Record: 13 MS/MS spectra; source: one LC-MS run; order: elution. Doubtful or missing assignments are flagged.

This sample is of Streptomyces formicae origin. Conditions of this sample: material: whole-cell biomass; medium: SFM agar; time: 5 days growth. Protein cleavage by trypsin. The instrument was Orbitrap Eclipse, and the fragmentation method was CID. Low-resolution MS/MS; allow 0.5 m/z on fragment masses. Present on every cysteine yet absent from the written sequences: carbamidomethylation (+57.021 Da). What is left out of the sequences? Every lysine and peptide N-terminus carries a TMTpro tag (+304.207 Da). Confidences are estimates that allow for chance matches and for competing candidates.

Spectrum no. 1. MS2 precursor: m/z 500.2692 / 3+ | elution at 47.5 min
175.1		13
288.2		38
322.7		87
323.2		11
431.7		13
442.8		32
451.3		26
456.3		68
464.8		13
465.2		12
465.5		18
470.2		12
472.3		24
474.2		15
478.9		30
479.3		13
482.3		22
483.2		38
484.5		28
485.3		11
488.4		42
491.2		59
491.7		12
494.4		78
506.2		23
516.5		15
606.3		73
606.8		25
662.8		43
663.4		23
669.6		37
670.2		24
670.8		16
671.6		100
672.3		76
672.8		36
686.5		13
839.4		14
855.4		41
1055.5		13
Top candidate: NSFSDAELRR
Confidence: likely, 65%
Also possible: none
Peak annotations: 322.7 y5^2; 494.4 parent-H2O^3; 662.8 b9^2; 855.4 b5; 506.2 b2; 175.1 y1; 1055.5 b7

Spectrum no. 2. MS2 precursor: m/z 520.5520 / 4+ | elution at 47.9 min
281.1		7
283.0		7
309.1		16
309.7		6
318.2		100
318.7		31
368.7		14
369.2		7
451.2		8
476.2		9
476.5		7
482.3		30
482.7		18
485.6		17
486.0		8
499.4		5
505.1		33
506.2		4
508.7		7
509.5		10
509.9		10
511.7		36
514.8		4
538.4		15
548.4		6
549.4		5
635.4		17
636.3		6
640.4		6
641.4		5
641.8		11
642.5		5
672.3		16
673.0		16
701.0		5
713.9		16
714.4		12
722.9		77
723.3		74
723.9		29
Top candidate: ASEAHHLPPVTPSK
Confidence: probable, 85%
Also possible: none
Modified residues: only the fixed ones; Elemental formula: C81[13C]14H153N21[15N]4O26; Precursor error: +0.9 ppm; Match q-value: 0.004; Source protein: 2-hydroxyhepta-2,4-diene-1,7-dioate isomerase (KY5_2588c, A0A291Q7V5); Position in protein: 39-52
Peak annotations: 318.2 y3^2; 722.9 b11^2; 635.4 y3; 713.9 b11-H2O^2; 672.3 b10^2; 538.4 y2; 368.7 y4^2; 451.2 y1; 640.4 y9^2; 636.3 y3 13C

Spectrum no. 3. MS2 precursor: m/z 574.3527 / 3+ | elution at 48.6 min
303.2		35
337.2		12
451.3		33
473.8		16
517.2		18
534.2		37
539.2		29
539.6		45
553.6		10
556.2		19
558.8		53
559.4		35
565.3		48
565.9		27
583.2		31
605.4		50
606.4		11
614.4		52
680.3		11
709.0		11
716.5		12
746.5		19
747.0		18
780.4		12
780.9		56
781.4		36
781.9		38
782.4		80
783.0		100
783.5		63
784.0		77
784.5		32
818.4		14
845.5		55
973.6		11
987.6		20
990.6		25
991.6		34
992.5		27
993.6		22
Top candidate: no confident match

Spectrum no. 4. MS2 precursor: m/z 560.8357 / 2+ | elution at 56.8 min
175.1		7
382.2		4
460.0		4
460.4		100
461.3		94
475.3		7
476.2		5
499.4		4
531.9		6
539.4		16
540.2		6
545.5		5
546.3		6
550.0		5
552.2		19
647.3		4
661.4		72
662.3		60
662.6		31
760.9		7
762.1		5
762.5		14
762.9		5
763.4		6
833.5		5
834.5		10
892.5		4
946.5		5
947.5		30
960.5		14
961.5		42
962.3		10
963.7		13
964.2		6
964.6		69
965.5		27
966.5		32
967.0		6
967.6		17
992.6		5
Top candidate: GLADTALR
Confidence: likely, 80%
Also possible: none
Peak annotations: 460.4 y4; 661.4 b4; 762.5 b5; 475.3 b2; 175.1 y1; 546.3 b3; 946.5 b7; 833.5 b6

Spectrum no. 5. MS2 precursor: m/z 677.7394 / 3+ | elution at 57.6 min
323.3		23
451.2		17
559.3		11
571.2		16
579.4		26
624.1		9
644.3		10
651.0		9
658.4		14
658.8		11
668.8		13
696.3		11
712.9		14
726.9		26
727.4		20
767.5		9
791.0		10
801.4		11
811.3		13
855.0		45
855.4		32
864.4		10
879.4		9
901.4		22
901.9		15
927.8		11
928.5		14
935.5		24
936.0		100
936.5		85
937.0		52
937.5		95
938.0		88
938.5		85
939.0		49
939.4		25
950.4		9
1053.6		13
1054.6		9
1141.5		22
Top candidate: no reliable match

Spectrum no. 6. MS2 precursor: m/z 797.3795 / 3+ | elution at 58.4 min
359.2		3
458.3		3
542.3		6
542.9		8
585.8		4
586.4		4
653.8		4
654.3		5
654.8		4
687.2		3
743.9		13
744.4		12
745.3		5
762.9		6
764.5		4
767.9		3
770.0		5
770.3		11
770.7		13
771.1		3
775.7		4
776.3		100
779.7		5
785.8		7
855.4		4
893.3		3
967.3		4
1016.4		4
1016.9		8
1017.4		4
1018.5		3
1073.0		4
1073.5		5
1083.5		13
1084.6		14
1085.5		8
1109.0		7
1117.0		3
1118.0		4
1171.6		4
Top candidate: unassigned

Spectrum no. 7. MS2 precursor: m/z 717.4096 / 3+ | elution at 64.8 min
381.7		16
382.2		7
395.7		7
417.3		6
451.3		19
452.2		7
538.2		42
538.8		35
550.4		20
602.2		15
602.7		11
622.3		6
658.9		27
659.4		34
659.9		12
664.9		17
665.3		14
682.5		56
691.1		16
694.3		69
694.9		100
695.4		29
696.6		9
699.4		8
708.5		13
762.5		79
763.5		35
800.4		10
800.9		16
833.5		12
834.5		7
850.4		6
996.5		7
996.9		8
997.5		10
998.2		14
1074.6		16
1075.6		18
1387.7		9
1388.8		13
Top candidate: unknown

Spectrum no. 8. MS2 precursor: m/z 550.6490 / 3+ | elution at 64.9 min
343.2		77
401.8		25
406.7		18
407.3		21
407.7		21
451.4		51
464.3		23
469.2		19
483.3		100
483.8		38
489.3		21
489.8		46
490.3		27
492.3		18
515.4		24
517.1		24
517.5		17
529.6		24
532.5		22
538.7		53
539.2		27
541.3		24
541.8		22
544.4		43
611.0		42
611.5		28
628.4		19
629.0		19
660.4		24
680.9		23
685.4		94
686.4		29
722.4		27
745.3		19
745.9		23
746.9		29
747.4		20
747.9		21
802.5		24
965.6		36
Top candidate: VLNGNYPVAAATR
Confidence: possible, 60%
Also possible: none
Peak annotations: 483.3 b6^2; 685.4 y7; 343.2 y7^2; 965.6 b6; 686.4 y7 13C; 802.5 b5; 489.3 y5; 517.5 b2

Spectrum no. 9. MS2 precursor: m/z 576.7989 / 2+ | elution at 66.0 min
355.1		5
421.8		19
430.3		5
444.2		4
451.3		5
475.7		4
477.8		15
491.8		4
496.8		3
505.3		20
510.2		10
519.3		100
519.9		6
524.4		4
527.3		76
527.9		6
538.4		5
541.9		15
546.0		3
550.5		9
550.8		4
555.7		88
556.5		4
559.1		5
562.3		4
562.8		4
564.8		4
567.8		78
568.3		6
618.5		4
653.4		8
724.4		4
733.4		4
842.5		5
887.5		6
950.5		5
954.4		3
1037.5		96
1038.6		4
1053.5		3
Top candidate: no peptide assigned

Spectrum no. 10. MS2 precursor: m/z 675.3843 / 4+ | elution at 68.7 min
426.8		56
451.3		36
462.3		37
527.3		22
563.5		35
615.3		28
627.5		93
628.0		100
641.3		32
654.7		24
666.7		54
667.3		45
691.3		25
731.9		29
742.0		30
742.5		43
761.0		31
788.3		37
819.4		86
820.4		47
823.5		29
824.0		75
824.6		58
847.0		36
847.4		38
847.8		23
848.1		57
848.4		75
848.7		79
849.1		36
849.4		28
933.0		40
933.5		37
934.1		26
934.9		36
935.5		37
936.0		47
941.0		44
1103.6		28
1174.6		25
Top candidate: DGTLQPHYDLEELKK
Confidence: probable, 90%
Also possible: none
Modified residues: only the fixed ones; Elemental formula: C103[13C]21H199N23[15N]6O36; Precursor error: -2.9 ppm; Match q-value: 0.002; Source protein: VanW family protein (KY5_5233, A0A291QEW3); Position in protein: 660-674
Peak annotations: 627.5 y10^3; 819.4 b5; 824.0 y8^2; 666.7 b9^2; 820.4 b5 13C; 941.0 y10^2; 451.3 y1; 563.5 y4^2; 742.0 y7^2; 691.3 b4; 527.3 b7^2

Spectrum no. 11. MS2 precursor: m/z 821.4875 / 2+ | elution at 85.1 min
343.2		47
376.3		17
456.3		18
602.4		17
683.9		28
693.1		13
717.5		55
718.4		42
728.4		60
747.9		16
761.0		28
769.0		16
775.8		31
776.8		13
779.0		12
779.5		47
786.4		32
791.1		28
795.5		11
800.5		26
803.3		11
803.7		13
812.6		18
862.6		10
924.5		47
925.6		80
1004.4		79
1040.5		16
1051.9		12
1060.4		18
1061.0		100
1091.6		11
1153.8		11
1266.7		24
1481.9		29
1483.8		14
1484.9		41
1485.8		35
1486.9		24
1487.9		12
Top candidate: no reliable match

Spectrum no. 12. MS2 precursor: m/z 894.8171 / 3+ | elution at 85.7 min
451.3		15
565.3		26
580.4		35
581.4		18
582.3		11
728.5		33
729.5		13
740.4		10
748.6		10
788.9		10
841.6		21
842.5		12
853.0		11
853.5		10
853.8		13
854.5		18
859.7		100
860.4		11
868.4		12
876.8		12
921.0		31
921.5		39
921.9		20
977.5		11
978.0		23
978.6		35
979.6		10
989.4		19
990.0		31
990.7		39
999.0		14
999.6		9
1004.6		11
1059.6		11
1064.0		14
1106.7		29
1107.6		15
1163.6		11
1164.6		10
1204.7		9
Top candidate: not identified

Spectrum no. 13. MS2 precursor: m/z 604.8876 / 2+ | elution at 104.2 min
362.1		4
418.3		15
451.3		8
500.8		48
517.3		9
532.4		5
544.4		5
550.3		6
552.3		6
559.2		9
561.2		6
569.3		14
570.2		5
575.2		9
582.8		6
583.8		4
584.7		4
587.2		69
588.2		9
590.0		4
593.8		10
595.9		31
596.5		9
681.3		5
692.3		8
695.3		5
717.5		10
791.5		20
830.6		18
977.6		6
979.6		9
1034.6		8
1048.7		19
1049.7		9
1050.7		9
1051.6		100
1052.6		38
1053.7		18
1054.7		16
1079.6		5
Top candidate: LVSLLFGR
Confidence: probable, 95%
Also possible: none
Modified residues: only the fixed ones; Elemental formula: C51[13C]7H98N12[15N]2O13; Precursor error: -0.6 ppm; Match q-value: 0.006; Source protein: Short-chain dehydrogenase/reductase (SDR) superfamily (KY5_3476c, A0A291QAL6); Position in protein: 245-252
Peak annotations: 595.9 parent-H2O^2; 791.5 y7; 830.6 b5; 418.3 b1; 717.5 b4; 517.3 b2; 1034.6 b7; 692.3 y6; 977.6 b6; 362.1 y3-NH3